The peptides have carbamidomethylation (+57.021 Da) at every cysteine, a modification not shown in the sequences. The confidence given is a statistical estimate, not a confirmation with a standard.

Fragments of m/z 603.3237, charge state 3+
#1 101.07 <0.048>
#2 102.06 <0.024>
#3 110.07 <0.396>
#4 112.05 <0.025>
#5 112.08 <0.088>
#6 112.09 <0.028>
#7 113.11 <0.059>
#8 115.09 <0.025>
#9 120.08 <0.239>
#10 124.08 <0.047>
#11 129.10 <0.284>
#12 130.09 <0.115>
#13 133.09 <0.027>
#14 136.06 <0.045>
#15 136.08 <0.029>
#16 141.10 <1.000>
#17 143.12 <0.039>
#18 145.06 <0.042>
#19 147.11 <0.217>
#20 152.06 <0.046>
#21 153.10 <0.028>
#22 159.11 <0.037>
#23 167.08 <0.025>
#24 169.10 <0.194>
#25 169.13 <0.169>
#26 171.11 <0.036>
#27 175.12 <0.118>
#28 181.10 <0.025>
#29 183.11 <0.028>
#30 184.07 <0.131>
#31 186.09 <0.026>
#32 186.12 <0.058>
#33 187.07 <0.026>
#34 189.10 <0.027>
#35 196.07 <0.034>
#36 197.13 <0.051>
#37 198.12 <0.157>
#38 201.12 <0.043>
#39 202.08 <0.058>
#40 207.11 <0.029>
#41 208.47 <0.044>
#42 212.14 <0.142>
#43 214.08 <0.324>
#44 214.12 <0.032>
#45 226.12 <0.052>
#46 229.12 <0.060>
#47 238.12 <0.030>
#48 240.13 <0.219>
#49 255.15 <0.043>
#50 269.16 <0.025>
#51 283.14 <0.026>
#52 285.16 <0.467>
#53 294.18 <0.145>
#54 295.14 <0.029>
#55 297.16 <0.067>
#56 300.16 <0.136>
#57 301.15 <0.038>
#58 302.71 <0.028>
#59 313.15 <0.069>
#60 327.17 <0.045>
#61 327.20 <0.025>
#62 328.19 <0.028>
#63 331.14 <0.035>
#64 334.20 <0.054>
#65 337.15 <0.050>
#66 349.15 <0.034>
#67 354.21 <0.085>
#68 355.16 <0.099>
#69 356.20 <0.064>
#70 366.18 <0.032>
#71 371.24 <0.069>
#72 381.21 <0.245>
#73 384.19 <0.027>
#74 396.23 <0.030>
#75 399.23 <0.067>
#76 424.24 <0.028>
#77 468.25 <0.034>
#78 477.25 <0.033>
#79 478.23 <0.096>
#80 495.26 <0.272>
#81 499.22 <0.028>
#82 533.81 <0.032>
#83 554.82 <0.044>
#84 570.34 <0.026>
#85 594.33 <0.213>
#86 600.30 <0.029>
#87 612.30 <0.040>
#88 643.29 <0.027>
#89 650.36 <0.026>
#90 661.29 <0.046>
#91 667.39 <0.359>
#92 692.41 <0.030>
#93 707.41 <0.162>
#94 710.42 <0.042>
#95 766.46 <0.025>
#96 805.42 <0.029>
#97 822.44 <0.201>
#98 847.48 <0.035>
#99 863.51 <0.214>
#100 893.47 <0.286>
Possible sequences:
1. KGSVAVVS[Phospho]HPVPAQPVR, 55%
2. KGS[Phospho]VAVVSHPVPAQPVR, 40%
The fragments leave the site open.
From protein: SET-4 (set-4, Q7RZ84); Position in protein: 660-676; Taxon: Neurospora crassa; Measured neutral mass: 1806.949 Da
Interpreted peaks (first sequence): 101.07 is Imm-Q | 110.07 is Imm-H | 112.09 is Imm-R-NH3 | 169.10 is b2-NH3 | 175.12 is y1 | 186.12 is b2 | 255.15 is b3-H2O | 334.20 is y6++ | 354.21 is b4-H2O | 371.24 is y3 | 424.24 is b9-H3PO4++ | 570.34 is y5 | 650.36 is y6-NH3 | 667.39 is y6 | 710.42 is b8-H3PO4 | 766.46 is y7 | 847.48 is b9-H3PO4 | 863.51 is y8

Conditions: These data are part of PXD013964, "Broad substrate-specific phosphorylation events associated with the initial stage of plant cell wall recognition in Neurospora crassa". The origin of the sample is Neurospora crassa. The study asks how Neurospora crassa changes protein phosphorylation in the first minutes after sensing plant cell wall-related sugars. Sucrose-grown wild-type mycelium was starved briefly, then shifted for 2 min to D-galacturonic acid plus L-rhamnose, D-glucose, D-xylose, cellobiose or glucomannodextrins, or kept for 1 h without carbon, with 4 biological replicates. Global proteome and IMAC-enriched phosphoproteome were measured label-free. Sample conditions: strain: FGSC 2489; genotype: wild type; medium: Vogel's salts, pre-grown on 2% sucrose; treatment: D-glucose; dose: 2 mM; time: 2 minute; extract: IMAC phosphopeptide enrichment. The peptides result from digestion with trypsin. Recorded on Q Exactive.